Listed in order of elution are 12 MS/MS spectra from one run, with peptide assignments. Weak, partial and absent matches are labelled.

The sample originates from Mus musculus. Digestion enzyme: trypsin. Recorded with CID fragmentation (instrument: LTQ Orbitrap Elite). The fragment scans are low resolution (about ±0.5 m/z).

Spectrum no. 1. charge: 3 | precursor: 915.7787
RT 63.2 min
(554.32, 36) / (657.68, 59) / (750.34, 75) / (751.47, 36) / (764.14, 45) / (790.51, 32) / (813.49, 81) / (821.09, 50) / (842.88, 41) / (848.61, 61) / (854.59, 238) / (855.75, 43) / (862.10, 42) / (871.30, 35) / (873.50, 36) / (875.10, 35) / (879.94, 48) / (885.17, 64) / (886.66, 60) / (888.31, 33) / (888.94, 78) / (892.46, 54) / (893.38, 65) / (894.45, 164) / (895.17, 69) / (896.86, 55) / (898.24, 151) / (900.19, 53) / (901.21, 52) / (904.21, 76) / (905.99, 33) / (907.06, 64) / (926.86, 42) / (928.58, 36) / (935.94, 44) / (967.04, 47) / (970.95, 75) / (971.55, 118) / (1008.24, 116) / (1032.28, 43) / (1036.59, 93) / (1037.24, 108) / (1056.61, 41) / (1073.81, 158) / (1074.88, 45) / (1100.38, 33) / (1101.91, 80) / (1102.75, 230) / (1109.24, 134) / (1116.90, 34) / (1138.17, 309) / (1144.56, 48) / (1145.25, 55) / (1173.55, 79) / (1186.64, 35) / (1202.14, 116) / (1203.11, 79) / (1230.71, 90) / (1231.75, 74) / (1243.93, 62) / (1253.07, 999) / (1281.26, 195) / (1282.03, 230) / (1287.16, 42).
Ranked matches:
1. [+57.0215]-AITDAAMMAEELKKEQDTSAHLER, probability 40%
2. AITD[+57.0215]AAMMAEELKKEQDTSAHLER, probability 15%
3. AITDAAMMAEELK[+57.0215]KEQDTSAHLER, probability 10%
4. AITDAAMMAEELKK[+57.0215]EQDTSAHLER, probability 10%
5. another sequence or form, probability 25%
Ions assigned (first sequence):
554.32	y4
813.49	y7
898.24	y15-H2O^2
907.06	y15^2
928.58	y8
967.04	b17^2
1008.24	y17^2
1056.61	y9
1073.81	y18^2
1109.24	y19^2
1144.56	y20^2
1202.14	y21^2
1253.07	y22^2

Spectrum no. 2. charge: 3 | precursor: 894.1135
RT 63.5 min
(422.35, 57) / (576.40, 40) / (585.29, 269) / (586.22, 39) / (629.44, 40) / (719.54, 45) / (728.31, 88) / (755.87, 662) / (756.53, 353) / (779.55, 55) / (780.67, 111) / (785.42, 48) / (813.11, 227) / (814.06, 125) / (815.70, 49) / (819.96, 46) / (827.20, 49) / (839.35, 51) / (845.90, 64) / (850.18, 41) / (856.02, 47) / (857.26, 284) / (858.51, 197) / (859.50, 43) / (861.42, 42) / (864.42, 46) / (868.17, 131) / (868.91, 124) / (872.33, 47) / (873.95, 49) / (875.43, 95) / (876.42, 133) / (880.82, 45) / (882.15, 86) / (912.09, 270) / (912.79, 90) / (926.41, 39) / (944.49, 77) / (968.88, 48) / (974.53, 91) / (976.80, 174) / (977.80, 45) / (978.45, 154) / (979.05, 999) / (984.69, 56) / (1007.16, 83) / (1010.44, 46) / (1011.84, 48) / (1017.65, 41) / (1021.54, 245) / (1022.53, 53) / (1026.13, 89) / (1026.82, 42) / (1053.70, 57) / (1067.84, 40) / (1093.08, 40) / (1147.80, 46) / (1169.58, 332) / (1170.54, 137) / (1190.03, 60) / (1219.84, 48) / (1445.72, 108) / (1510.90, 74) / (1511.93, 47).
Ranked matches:
1. [+43.0058]-TEKEVVESPQPPFPGETPQSGLQR, probability 25%
2. TEK[+43.0058]EVVESPQPPFPGETPQSGLQR, probability 15%
3. another sequence or form, probability 60%
Ions assigned (first sequence):
585.29	y11^2
755.87	y14^2
756.53	b13^2
785.42	y7
819.96	y15^2
868.91	y16^2
912.09	y17^2
976.80	y18^2
1026.13	y19^2
1169.58	y11
1510.90	y14

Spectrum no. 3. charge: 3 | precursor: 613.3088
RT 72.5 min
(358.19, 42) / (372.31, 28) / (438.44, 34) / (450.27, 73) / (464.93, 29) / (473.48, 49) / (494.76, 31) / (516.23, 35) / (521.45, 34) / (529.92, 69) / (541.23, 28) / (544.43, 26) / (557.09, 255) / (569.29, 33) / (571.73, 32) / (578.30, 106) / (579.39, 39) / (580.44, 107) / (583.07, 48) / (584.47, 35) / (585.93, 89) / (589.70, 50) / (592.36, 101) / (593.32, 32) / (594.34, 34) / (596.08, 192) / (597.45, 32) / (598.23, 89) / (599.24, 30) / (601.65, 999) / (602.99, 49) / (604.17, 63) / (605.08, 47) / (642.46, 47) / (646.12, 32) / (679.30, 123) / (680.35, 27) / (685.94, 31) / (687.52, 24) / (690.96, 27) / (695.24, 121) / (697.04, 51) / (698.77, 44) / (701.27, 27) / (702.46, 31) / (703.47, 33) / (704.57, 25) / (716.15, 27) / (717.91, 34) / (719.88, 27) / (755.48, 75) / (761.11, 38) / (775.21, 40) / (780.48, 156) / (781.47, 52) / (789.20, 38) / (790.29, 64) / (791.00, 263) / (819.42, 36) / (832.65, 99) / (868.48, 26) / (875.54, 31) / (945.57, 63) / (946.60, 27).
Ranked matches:
1. K[+57.0215]QFLEELLTTQC[+57.0215]DR, probability 25%
2. KQFLE[+57.0215]ELLTTQC[+57.0215]DR, probability 20%
3. [+57.0215]-KQFLEELLTTQC[+57.0215]DR, probability 20%
4. KQFLEE[+57.0215]LLTTQC[+57.0215]DR, probability 10%
5. another sequence or form, probability 25%
Ions assigned (first sequence):
450.27	y3
529.92	b8^2
578.30	y4
579.39	y4 isotope
580.44	b9^2
679.30	y5
695.24	b11^2
703.47	b5
780.48	y6
781.47	y6 isotope
832.65	b13^2
945.57	b7
946.60	b7 isotope

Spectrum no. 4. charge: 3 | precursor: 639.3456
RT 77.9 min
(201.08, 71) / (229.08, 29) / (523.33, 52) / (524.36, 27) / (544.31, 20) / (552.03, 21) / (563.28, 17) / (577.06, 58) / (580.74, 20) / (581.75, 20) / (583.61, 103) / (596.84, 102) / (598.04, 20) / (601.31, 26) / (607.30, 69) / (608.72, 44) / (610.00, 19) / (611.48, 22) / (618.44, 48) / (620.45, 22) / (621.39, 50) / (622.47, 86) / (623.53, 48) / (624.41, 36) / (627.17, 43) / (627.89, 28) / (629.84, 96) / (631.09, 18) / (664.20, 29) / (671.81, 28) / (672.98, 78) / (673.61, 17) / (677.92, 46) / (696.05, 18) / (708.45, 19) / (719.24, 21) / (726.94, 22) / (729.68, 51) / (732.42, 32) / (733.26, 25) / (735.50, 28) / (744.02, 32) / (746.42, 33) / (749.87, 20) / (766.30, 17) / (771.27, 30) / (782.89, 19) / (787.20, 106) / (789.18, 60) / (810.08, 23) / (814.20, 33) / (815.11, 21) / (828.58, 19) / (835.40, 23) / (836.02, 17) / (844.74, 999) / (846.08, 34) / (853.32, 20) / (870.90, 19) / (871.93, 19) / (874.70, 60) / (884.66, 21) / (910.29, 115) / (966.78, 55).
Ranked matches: no reliable match

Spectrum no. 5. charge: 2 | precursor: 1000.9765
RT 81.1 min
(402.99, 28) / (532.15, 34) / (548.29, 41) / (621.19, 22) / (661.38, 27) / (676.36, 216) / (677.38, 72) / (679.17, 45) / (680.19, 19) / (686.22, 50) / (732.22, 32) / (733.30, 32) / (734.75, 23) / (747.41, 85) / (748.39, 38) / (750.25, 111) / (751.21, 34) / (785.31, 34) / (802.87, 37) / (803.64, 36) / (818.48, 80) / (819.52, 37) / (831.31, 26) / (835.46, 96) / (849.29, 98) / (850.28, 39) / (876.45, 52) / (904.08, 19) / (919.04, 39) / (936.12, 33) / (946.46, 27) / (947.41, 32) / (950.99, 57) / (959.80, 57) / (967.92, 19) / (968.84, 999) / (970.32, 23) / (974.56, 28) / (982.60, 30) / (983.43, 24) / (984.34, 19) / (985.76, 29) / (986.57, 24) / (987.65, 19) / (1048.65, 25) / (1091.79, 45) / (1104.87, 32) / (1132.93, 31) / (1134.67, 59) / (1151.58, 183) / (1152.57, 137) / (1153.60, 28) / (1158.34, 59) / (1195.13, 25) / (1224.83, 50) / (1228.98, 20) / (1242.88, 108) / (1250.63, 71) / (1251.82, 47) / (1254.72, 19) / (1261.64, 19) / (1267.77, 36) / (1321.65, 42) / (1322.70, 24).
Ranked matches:
1. [+43.0058]-SSDAEM[+15.9949]AVFGEAAPYLRK, probability 85%
2. another sequence or form, probability 15%
Modifications: carbamylation on the N-terminus and oxidation on M6
Formula: C86H133N23O30S
Explained intensity: 28%
Ions assigned:
661.38	y12^2
676.36	y5
677.38	y5 isotope
747.41	y6
748.39	y6 isotope
751.21	b7
818.48	y7
819.52	y7 isotope
947.41	y8
1151.58	y10
1152.57	y10 isotope
1250.63	y11
1251.82	y11 isotope
1321.65	y12
1322.70	y12 isotope

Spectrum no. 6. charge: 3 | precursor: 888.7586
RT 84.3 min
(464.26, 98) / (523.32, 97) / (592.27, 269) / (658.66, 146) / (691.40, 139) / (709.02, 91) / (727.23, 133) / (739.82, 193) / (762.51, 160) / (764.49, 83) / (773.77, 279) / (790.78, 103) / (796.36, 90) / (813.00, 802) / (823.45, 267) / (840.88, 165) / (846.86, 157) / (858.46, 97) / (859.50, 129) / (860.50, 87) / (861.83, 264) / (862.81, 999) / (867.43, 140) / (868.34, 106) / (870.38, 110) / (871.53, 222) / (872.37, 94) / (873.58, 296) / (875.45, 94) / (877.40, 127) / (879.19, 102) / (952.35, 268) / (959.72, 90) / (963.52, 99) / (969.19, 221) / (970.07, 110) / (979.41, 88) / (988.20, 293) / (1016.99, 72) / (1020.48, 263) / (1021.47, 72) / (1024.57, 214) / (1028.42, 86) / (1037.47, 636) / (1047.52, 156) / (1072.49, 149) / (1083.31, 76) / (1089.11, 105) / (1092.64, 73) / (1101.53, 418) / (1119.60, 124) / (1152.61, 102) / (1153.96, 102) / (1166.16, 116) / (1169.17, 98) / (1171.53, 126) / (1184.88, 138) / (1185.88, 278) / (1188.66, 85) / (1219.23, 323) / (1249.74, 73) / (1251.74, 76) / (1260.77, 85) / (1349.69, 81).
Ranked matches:
1. [+57.0215]-KKMDADLSQLQTEVEEAVQEC[+57.0215]R, probability 30%
2. KK[+57.0215]MDADLSQLQTEVEEAVQEC[+57.0215]R, probability 15%
3. K[+57.0215]KMDADLSQLQTEVEEAVQEC[+57.0215]R, probability 15%
4. another sequence or form, probability 40%
Ions assigned (first sequence):
464.26	y3
592.27	y4
658.66	b11^2
691.40	y5
709.02	b12^2
739.82	y12^2
762.51	y6
773.77	b13^2
796.36	y13^2
859.50	b7
860.50	b7 isotope
952.35	b16^2
1020.48	y8
1021.47	y8 isotope
1037.47	b18^2
1119.60	y9
1349.69	y11

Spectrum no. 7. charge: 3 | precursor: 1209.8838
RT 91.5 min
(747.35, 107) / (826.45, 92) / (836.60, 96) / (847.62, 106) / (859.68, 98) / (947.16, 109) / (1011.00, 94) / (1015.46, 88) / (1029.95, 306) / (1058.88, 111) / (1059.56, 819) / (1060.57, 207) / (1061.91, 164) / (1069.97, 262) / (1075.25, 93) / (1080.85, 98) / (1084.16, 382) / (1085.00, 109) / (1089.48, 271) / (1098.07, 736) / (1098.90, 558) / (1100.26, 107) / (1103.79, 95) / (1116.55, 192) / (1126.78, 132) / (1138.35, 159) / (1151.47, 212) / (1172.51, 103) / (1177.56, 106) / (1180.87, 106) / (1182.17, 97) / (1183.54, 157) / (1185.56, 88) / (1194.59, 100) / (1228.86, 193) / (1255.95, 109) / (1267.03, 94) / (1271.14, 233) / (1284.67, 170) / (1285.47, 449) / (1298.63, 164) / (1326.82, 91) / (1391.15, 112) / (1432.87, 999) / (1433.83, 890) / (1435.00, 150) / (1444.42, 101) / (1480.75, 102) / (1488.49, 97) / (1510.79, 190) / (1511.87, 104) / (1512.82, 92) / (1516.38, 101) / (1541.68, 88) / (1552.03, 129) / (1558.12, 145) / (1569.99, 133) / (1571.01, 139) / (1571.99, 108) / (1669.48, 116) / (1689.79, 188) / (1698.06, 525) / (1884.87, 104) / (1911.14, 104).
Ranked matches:
1. SKDSEHYK[+58.0055]AYEDAAEEFHPYIPFFATFDSK, probability 30%
2. SK[+58.0055]DSEHYKAYEDAAEEFHPYIPFFATFDSK, probability 5%
3. another sequence or form, probability 65%
Ions assigned (first sequence):
1015.46	b8-H2O
1029.95	b17^2
1058.88	y18^2
1059.56	y9
1060.57	y9 isotope
1089.48	b18-H2O^2
1116.55	y19^2
1172.51	y10
1228.86	b20^2
1285.47	b21^2
1391.15	y23^2
1432.87	y12
1433.83	y12 isotope
1480.75	b24^2
1516.38	b25^2
1541.68	y25^2
1569.99	y13
1571.01	y13 isotope
1698.06	b28^2

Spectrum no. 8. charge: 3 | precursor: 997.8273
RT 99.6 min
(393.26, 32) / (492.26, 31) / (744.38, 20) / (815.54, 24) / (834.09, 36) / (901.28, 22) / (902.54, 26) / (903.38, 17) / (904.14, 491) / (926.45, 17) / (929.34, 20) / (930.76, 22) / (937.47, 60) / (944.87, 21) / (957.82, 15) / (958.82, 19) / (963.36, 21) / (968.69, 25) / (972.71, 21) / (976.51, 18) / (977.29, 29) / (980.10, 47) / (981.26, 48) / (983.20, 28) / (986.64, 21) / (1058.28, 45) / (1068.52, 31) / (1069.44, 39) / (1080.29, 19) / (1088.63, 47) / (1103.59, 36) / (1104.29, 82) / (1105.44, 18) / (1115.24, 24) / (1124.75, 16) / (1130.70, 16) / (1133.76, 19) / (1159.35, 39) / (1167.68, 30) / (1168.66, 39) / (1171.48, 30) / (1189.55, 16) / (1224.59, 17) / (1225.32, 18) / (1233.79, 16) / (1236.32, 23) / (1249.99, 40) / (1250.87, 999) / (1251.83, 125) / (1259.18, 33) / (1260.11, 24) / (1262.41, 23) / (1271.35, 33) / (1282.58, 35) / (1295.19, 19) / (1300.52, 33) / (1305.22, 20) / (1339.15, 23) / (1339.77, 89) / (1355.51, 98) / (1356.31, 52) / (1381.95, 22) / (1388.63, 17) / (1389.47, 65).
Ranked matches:
1. SQVNDLQATFSGIHSFQ[+0.9840]DLSAGVLAQTR, probability 45%
2. SQVN[+0.9840]DLQATFSGIHSFQDLSAGVLAQTR, probability 20%
3. SQVNDLQ[+0.9840]ATFSGIHSFQDLSAGVLAQTR, probability 15%
4. another sequence or form, probability 20%
Ions assigned (first sequence):
815.54	y8
902.54	y9
903.38	y9 isotope
1068.52	y20^2
1104.29	y21^2
1259.18	b24^2
1339.15	y25^2

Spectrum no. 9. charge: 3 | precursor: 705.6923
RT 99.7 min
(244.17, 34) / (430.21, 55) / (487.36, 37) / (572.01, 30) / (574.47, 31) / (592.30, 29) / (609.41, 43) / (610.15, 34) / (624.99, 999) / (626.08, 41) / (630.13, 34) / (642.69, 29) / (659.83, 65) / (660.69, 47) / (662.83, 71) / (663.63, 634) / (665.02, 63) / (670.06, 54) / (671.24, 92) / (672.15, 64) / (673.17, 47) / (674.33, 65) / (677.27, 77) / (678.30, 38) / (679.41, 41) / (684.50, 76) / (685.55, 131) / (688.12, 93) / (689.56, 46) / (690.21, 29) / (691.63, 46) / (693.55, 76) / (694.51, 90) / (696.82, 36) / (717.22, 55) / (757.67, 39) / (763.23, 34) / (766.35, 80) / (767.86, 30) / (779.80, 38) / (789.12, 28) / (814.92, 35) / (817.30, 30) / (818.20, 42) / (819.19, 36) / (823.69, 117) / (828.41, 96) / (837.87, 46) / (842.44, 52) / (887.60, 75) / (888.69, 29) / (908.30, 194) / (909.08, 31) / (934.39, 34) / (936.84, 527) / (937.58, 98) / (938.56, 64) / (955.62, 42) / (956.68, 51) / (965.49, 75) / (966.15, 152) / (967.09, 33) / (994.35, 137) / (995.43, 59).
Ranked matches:
1. GADPEDVITGAFK[+57.0215]VLDPEGK, probability 55%
2. GADPEDVITGAFKVLD[+57.0215]PEGK, probability 10%
3. GADPEDVITGAFKVLDPE[+57.0215]GK, probability 5%
4. another sequence or form, probability 30%
Ions assigned (first sequence):
244.17	b3
430.21	y4
609.41	y11^2
624.99	y17^3
659.83	y12^2
671.24	b13-H2O^2 or b13-NH3^2
766.35	y14^2
823.69	y15^2
936.84	y17^2
994.35	y18^2

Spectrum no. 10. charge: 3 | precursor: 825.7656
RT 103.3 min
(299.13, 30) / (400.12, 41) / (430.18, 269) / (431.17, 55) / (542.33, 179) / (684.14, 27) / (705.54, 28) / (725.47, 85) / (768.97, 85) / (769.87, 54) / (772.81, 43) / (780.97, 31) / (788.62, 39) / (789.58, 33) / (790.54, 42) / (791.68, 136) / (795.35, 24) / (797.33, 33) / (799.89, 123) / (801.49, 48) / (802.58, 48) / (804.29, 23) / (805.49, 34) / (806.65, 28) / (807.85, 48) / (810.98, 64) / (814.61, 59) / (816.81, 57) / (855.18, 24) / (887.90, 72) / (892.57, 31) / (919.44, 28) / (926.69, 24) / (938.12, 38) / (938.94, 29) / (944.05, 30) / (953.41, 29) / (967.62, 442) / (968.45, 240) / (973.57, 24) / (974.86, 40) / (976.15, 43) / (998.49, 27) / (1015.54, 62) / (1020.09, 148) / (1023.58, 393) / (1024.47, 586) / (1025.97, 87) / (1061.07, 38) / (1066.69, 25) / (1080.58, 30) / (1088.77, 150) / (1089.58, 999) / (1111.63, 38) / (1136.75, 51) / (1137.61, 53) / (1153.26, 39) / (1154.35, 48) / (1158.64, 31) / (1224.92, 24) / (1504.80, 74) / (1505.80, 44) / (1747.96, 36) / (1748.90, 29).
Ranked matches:
1. [+57.0215]-LKGADPEETILNAFKVFDPEGK, probability 45%
2. LK[+57.0215]GADPEETILNAFKVFDPEGK, probability 25%
3. another sequence or form, probability 30%
Ions assigned (first sequence):
299.13	b2
430.18	y4
431.17	y4 isotope
542.33	b5
705.54	b13^2
791.68	y7
892.57	b16^2
919.44	y8
967.62	y17^2
998.49	b9
1023.58	b18^2
1066.69	y9
1088.77	y20^2
1111.63	b10
1136.75	b20^2
1137.61	y10
1153.26	y21^2

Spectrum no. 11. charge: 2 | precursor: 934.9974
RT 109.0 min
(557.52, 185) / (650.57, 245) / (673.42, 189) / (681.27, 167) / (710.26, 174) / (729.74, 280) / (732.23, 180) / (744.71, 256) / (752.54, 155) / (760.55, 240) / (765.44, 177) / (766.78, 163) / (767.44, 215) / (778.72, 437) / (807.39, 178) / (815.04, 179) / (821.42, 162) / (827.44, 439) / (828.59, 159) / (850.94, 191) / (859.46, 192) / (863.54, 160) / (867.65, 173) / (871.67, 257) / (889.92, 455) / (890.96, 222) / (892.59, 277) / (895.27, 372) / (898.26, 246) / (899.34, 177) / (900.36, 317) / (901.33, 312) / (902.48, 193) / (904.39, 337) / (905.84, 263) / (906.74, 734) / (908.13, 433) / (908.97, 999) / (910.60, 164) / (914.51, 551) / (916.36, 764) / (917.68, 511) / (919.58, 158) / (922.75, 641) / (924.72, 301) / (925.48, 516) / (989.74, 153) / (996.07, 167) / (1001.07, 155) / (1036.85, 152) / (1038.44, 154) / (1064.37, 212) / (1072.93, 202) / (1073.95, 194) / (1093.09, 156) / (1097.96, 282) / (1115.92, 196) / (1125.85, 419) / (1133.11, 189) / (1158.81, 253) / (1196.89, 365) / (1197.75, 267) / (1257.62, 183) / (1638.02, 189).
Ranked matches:
1. [+57.0215]-SSVSGVVATVFGATGFLGR, probability 30%
2. another sequence or form, probability 70%
Ions assigned:
650.57	y6
673.42	b7
744.71	b8
760.55	y8-H2O
778.72	y8
925.48	y9
1125.85	y11
1196.89	y12
1197.75	y12 isotope
1638.02	y17 or b17

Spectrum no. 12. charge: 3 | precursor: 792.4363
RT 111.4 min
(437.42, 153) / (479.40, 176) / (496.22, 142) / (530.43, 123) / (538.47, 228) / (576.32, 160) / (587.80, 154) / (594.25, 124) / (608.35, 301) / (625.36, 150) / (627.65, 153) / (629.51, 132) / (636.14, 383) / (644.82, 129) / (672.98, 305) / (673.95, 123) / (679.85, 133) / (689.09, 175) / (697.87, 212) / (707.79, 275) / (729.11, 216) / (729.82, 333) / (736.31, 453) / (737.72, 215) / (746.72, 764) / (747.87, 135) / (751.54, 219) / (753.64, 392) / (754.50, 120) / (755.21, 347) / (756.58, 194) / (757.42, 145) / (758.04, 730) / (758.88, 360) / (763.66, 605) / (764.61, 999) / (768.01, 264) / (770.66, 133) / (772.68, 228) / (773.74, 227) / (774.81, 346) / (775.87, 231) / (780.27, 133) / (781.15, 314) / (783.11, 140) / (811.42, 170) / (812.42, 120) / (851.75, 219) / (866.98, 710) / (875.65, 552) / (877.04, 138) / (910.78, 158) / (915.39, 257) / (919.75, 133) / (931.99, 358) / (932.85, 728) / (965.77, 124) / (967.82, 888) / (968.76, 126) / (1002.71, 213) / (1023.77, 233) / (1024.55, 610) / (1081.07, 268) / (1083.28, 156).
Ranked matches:
1. QSILAIQNEVEK[+57.0215]VIQSYSIR, probability 45%
2. QSILAIQNE[+57.0215]VEKVIQSYSIR, probability 15%
3. QSILAIQNEVE[+57.0215]KVIQSYSIR, probability 10%
4. another sequence or form, probability 30%
Ions assigned (first sequence):
538.47	y4
608.35	b6-H2O or y5-NH3
625.36	y5
753.64	y6
811.42	y13^2
875.65	y14^2
919.75	b16^2
931.99	y15^2
967.82	y16^2
1024.55	y17^2